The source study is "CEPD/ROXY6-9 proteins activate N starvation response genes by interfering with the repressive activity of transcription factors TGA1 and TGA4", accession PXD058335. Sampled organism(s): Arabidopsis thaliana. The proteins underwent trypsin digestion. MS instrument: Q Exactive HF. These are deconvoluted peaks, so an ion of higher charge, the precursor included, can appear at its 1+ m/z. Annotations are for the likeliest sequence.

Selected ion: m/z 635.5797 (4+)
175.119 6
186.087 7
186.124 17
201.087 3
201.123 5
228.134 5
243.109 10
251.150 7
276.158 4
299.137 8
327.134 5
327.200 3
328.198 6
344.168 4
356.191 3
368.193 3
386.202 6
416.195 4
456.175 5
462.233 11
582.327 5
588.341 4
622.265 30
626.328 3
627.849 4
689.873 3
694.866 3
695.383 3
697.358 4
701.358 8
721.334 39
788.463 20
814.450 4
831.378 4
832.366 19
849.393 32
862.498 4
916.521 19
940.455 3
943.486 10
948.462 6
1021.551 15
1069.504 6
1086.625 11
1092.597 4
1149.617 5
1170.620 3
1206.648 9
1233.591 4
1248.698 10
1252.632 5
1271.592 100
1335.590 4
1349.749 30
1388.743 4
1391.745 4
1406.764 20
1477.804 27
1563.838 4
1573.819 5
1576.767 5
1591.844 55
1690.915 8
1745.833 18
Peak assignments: 276.158 (y2+ +EK); 462.233 (y3+ +W); 622.265 (y4+ +C(+57.02)); 721.334 (y5+ +V); 849.393 (y6+ +Q); 948.462 (y7+ +V); 201.087 (b2+ +AE); 386.202 (b4+ +GK); 582.327 (b6+ +PV); 697.358 (b7+ +D); 1149.617 (b11+); 1248.698 (b12+ +V); 1349.749 (b13+ +T); 1406.764 (b14+ +G); 1477.804 (b15+ +A); 1591.844 (b16+ +N); 1690.915 (b17+ +V); 831.378 (y6-H2O+); 832.366 (y6-NH3+); 416.195 (y6-H2O++); 368.193 (b4-H2O+); 1388.743 (b14-H2O+); 1573.819 (b16-H2O+); 186.087 (internal-AN); 186.124 (internal-GK); 201.123 (internal-VT); 228.134 (internal-NI); 243.109 (internal-GAN)
Top hit: AEGKPVDKPNIVTGANVQVC(+57.02)WEK
Conf.: very high, 99%
PTMs: carbamidomethylation on C20; Formula: C111H179N31O35S; Matched intensity: 53%; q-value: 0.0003; Neutral mass: 2538.290 Da; Stretches of unproven order: A1-E2, G3-K4, P5-V6, K8-I11, E22-K23